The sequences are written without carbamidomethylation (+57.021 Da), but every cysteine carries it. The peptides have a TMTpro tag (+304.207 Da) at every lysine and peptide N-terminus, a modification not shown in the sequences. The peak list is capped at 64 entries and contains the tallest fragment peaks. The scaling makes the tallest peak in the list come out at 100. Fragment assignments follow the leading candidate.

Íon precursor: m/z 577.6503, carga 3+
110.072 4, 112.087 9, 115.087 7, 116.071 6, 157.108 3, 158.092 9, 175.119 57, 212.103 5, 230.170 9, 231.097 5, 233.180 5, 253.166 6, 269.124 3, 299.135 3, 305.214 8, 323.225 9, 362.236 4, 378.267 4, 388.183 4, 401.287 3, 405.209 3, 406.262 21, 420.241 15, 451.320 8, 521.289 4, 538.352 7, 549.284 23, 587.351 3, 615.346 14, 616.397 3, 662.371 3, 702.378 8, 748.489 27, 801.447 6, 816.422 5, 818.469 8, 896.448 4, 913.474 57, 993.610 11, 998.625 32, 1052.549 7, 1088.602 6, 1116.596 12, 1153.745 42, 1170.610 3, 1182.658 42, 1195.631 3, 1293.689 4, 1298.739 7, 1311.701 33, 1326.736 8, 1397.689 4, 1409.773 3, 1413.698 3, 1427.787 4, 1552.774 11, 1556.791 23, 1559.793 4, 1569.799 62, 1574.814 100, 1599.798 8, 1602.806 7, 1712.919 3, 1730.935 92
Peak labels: 175.12 (y1 +R), 405.21 (y3 +TE), 615.35 (y5 +PL), 702.38 (y6 +S), 816.42 (y7 +N), 913.47 (y8 +P), 1182.66 (y10 +LR), 1311.70 (y11 +E), 420.24 (b1 +D), 549.28 (b2 +E), 662.37 (b3 +L), 818.47 (b4 +R), 1116.60 (b7 +PNS), 1326.74 (b9 +PL), 1427.79 (b10 +T), 157.11 (y1-H2O), 158.09 (y1-NH3), 388.18 (y3-NH3), 896.45 (y8-NH3), 1052.55 (y9-NH3), 1293.69 (y11-H2O), 801.45 (b4-NH3), 1195.63 (b8-H2O), 1409.77 (b10-H2O), 521.29 (a2), 1088.60 (a7), 1298.74 (a9), 1730.94 (parent), 299.14 (int PNS), 112.09 (R-NH3 immonium), 305.21 (whole tag)
Match: DELRPNSPLTER
ID confidence: 0.99
Theoretical neutral mass: 1729.9284 Da | Intensity explained: 50% | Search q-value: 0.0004 | Protein match: Tetratricopeptide repeat protein 38 (TTC38, A0A9F5MZ40) | Protein's organism: Python bivittatus | Observed mass: 1729.929 Da | Stretches of unproven order: P8-L9

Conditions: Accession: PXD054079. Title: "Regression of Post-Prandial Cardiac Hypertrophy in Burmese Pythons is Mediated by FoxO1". The sample derives from Python bivittatus. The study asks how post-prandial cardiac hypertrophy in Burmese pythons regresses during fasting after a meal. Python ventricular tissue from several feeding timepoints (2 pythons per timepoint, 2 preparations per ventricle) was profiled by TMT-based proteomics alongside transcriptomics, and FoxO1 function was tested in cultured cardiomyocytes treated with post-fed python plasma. Sample details: material: heart ventricle tissue; mixed: pooled feeding timepoints (TMT multiplex). Proteins were subjected to digestion with trypsin. Analysis was carried out on Q Exactive HF-X. Fragment peaks have been charge-reduced to 1+ wherever their charge could be determined.